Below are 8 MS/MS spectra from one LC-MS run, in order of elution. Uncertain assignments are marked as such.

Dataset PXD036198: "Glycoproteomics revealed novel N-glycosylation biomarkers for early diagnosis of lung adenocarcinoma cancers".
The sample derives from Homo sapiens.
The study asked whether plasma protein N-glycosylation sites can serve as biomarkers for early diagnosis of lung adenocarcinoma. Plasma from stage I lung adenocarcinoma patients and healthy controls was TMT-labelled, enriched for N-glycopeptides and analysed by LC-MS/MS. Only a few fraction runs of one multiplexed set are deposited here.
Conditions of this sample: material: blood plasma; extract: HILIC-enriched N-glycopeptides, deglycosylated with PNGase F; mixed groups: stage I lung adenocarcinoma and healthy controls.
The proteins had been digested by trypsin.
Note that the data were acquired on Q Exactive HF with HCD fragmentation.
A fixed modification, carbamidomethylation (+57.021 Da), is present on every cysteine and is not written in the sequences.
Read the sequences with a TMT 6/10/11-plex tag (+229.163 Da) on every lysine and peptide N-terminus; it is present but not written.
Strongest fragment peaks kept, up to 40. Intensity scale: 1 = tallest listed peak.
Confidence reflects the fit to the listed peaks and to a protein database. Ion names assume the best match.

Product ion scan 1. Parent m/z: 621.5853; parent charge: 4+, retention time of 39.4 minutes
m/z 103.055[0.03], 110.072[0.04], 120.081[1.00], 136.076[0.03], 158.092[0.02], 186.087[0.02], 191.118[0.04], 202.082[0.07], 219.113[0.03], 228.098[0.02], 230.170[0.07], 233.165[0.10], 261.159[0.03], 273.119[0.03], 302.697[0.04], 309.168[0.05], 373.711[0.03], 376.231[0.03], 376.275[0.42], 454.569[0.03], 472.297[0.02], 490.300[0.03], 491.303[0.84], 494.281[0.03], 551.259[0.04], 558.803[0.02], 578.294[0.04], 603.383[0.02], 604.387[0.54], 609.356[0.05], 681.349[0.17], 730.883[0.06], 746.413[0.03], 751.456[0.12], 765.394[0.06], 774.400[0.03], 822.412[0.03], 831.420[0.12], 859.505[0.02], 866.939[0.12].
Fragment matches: 120.081 (imm F); 491.303 (y2); 604.387 (y3); 376.275 (y1); 751.456 (y4); 233.165 (int FL-28); 202.082 (int SN); 230.170 (intact tag); 609.356 (b3); 191.118 (int AF-28); 302.697 (y3^2); 110.072 (imm H); 261.159 (int FL); 273.119 (int SNA); 494.281 (b6^2); 373.711 (b4^2); 746.413 (b4); 376.231 (y4^2); 219.113 (int AF); 558.803 (b7^2); 158.092 (int NA-28); 859.505 (b5); 186.087 (int NA); 472.297 (b2)
Peptide: ELHHLQEQNVSNAFLDK selected as M+3, probability 35%; ELHHLQEQN[Deamidated]VSNAFLDK selected as M+2, probability 30%; ELHHLQEQNVSN[Deamidated]AFLDK selected as M+2, probability 25%; ELHHLQEQ[Deamidated]NVSNAFLDK selected as M+2, probability 5%
The 1 Da shift has two readings: isotope or deamidation.
Protein: Ceruloplasmin (CP, P00450)

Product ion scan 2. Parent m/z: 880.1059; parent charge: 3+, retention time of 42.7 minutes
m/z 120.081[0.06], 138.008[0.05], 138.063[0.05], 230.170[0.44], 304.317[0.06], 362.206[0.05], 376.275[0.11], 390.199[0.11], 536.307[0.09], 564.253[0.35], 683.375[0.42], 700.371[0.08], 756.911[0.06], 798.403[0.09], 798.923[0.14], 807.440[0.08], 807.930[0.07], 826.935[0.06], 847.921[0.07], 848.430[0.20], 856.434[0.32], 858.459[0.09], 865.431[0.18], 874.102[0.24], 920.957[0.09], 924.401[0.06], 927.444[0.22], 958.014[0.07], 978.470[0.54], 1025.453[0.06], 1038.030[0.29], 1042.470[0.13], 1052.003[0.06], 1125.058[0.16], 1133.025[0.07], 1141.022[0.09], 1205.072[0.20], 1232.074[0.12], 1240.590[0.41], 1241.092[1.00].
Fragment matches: 230.170 (intact tag); 683.375 (y3); 1038.030 (y13^2); 927.444 (y5); 798.923 (y9-17^2); 1042.470 (y6); 390.199 (b1); 376.275 (y1); 798.403 (y4); 536.307 (y2); 700.371 (y7^2); 807.440 (y9^2); 958.014 (y12^2); 756.911 (y8^2); 1025.453 (y6-17); 120.081 (imm F); 362.206 (a1)
Peptide: CGNCSLTTLKDEDFCK selected as M+3, probability 50%; CGN[Deamidated]CSLTTLKDEDFCK selected as M+2, probability 45%
The 1 Da shift has two readings: isotope or deamidation.
Protein: Selenoprotein P (SELENOP, P49908)

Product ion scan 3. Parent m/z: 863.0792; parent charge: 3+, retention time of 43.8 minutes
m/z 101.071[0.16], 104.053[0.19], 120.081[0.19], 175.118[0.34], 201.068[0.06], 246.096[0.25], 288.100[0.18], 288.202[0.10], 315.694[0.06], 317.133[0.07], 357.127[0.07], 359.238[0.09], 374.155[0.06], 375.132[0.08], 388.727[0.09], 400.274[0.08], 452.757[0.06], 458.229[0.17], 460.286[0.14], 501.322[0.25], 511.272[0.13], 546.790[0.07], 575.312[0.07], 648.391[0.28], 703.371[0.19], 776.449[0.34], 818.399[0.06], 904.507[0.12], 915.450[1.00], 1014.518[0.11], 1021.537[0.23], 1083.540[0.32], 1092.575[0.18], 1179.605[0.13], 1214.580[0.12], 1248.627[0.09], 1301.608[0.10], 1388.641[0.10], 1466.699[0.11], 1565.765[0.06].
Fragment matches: 915.450 (y8); 175.118 (y1); 776.449 (b5); 648.391 (b4); 501.322 (b3); 703.371 (y6); 120.081 (imm F); 104.053 (imm M); 458.229 (y8^2); 101.071 (imm Q); 460.286 (y4); 904.507 (b6); 1014.518 (y9); 288.202 (y2); 359.238 (y3); 400.274 (b2); 575.312 (y5); 818.399 (y7)
Peptide: GLTFQQNASSM[Oxidation]CVPDQDTAIR selected as M+3, probability 70%; GLTFQQN[Deamidated]ASSM[Oxidation]CVPDQDTAIR selected as M+2, probability 25%
The 1 Da shift has two readings: isotope or deamidation.

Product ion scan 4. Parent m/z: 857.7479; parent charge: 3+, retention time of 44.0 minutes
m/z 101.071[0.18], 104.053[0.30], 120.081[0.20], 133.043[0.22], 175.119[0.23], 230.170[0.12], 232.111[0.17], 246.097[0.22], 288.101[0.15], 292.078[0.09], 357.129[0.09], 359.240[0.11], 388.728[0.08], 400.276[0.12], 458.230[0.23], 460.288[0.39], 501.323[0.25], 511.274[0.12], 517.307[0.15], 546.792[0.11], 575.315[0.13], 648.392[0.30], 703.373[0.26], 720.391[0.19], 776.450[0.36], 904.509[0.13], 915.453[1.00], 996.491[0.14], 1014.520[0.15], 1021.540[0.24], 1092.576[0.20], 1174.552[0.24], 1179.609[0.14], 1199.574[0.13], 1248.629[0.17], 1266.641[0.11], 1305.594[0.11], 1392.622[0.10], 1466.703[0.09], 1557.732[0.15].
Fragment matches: 915.453 (y8); 460.288 (y4); 776.450 (b5); 104.053 (imm M); 648.392 (b4); 703.373 (y6); 501.323 (b3); 1174.552 (y10); 175.119 (y1); 458.230 (y8^2); 133.043 (imm C(cam)); 120.081 (imm F); 101.071 (imm Q); 1014.520 (y9); 904.509 (b6); 575.315 (y5); 400.276 (b2); 230.170 (intact tag); 359.240 (y3); 1305.594 (y11); 1392.622 (y12); 292.078 (int MC)
Peptide: GLTFQQNASSMCVPDQDTAIR selected as M+3, probability 75%; GLTFQQN[Deamidated]ASSMCVPDQDTAIR selected as M+2, probability 25%
The 1 Da shift has two readings: isotope or deamidation.

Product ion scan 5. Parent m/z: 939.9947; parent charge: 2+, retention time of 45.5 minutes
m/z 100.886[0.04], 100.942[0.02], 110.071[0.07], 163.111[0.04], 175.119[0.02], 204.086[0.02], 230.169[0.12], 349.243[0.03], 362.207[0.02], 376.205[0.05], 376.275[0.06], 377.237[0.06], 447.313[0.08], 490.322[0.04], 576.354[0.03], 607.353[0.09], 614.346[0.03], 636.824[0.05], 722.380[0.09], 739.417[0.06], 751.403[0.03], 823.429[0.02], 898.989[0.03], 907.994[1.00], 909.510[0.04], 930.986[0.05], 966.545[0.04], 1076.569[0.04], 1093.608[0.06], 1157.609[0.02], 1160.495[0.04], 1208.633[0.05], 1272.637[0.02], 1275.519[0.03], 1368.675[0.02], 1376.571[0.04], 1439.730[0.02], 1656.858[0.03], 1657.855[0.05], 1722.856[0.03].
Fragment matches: 230.169 (intact tag); 447.313 (y2); 376.275 (y1); 739.417 (y4); 377.237 (b1); 1093.608 (y8-64); 636.824 (y9^2); 1208.633 (y9-64); 490.322 (b2); 576.354 (y3); 349.243 (a1); 1272.637 (y9); 1368.675 (y10-18); 1157.609 (y8)
Peptide: FLNDTM[Oxidation]AVYEAK selected as M+3, probability 55%; FLN[Deamidated]DTM[Oxidation]AVYEAK selected as M+2, probability 40%
The 1 Da shift has two readings: isotope or deamidation.
Protein: Kallistatin (SERPINA4, P29622)

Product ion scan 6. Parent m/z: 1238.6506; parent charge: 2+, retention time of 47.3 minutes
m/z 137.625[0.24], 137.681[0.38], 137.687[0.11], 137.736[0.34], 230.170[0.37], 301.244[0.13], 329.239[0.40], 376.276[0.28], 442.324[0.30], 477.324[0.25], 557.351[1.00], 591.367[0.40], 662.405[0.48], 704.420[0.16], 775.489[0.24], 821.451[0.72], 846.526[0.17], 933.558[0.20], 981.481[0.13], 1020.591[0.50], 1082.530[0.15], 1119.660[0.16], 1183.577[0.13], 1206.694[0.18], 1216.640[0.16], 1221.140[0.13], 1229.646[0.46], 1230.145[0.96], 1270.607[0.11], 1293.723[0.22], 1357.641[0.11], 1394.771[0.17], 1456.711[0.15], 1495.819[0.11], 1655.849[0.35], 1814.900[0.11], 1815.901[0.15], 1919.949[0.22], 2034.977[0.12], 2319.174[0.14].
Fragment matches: 557.351 (b3); 1020.591 (y8); 662.405 (y4); 329.239 (b1); 591.367 (y3); 230.170 (intact tag); 1655.849 (y14); 442.324 (b2); 376.276 (y1); 477.324 (y2); 775.489 (y5); 1293.723 (y11); 933.558 (y7); 1206.694 (y10); 1394.771 (y12); 846.526 (y6); 704.420 (b4); 1119.660 (y9); 301.244 (a1); 1495.819 (y13)
Peptide: VIDFNCTTSSVSSALANTK selected as M+3, probability 50%; VIDFN[Deamidated]CTTSSVSSALANTK selected as M+2, probability 45%
The 1 Da shift has two readings: isotope or deamidation.
Protein: Histidine-rich glycoprotein (HRG, P04196)

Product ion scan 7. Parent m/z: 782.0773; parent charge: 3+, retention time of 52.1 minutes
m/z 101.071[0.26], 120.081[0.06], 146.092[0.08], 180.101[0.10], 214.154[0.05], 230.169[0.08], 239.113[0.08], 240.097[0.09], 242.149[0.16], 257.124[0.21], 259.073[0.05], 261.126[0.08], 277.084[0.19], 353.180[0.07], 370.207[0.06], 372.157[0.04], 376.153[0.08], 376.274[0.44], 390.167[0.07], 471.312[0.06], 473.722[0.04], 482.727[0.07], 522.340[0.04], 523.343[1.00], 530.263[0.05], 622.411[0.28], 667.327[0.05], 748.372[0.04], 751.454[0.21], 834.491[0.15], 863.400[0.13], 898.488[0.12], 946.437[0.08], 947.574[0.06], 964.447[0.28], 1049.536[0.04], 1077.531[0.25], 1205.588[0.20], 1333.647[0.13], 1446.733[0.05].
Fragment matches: 523.343 (y2); 376.274 (y1); 622.411 (y3); 101.071 (imm Q); 751.454 (y4); 834.491 (y5-64); 898.488 (y5); 376.153 (int M[Oxidation]EV); 230.169 (intact tag); 390.167 (int LM[Oxidation]E); 471.312 (b3); 120.081 (imm F); 370.207 (int LQQ); 947.574 (y6-64); 667.327 (y15^3); 372.157 (int LM[Oxidation]E-18)
Peptide: LGACN[Deamidated]DTLQQLM[Oxidation]EVFK selected as M+2, probability 35%; LGACNDTLQQLM[Oxidation]EVFK selected as M+3, probability 30%; LGACNDTLQ[Deamidated]QLM[Oxidation]EVFK selected as M+2, probability 10%; LGACNDTLQQ[Deamidated]LM[Oxidation]EVFK selected as M+2, probability 10%
The 1 Da shift has two readings: isotope or deamidation.
Protein: Antithrombin-III (SERPINC1, P01008)

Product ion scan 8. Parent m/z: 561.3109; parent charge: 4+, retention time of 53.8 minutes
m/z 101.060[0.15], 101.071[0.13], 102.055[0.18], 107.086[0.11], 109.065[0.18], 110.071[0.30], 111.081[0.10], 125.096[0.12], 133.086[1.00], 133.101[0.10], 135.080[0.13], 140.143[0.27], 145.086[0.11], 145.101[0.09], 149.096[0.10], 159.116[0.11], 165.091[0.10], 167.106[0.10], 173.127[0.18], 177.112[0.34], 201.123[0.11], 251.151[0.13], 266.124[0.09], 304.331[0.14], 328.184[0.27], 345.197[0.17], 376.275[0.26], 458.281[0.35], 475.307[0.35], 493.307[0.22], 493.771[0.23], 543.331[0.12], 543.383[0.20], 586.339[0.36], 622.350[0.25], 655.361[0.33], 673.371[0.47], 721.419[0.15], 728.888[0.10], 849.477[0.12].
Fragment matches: 673.371 (b4); 586.339 (b3); 458.281 (b2); 655.361 (b4-18); 110.071 (imm H); 376.275 (y1); 102.055 (imm E); 345.197 (b1); 101.071 (imm Q)
Peptide: DLQSLEDILHQVENK selected as M+3, probability 30%; DLQSLEDILHQVEN[Deamidated]K selected as M+2, probability 25%; DLQSLEDILHQ[Deamidated]VENK selected as M+2, probability 10%
The 1 Da shift has two readings: isotope or deamidation.